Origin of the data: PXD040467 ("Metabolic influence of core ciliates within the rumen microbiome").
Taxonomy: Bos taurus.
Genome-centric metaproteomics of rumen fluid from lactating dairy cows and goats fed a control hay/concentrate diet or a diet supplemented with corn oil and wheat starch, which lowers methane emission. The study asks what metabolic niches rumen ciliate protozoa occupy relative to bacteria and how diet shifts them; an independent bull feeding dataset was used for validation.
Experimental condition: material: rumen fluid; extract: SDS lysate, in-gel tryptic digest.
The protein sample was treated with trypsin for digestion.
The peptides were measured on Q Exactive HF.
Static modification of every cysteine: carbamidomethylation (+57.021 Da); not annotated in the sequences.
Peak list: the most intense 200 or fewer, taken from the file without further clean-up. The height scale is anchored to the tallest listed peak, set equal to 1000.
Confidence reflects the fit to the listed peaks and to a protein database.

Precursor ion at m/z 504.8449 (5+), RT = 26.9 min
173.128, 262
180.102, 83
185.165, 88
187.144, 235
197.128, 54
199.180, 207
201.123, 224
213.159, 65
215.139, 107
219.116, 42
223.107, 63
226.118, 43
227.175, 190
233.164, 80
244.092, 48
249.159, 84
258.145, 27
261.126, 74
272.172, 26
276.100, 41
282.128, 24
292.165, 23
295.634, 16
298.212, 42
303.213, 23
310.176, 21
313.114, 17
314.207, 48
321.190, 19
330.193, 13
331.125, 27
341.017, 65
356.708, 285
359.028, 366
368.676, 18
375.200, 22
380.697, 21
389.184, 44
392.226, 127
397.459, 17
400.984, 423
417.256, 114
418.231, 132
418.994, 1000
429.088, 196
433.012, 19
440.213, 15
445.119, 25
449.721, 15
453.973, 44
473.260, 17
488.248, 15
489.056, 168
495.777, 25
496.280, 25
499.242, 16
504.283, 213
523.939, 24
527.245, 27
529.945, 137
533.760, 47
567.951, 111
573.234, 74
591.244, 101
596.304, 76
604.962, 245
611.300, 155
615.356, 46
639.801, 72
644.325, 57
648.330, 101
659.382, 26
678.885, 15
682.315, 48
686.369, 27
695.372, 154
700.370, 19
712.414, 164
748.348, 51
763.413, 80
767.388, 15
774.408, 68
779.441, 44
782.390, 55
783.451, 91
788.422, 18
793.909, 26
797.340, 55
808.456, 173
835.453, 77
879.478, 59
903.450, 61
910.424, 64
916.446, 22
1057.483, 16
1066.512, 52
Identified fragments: 303.213 y2; 417.256 y3; 659.382 y5; 330.193 y5 2+; 774.408 y6; 903.450 y7; 1066.512 y8; 533.760 y8 2+; 648.330 y10 2+; 793.909 y12 2+; 567.951 y13 3+; 261.126 b2; 389.184 b3; 591.244 b5; 321.190 y5-H2O 2+; 197.128 b2-CH4SO; 440.213 b4-CH4SO; 527.245 b5-CH4SO; 573.234 b5-H2O
Best candidate: IM[+15.9949]QDSVEDYKTKYEDEINKR
Confidence: 90%
Runners-up: none in contention
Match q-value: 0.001 | Protein: KRT4 protein (KRT4, A4IFP2) | Organism: Bos taurus | Observed mass: 2519.188 Da | Residues the ladder does not order: I1-M2, D4-S5, V6-E7, Y9-K10, T11-K12, E16-I17, K19-R20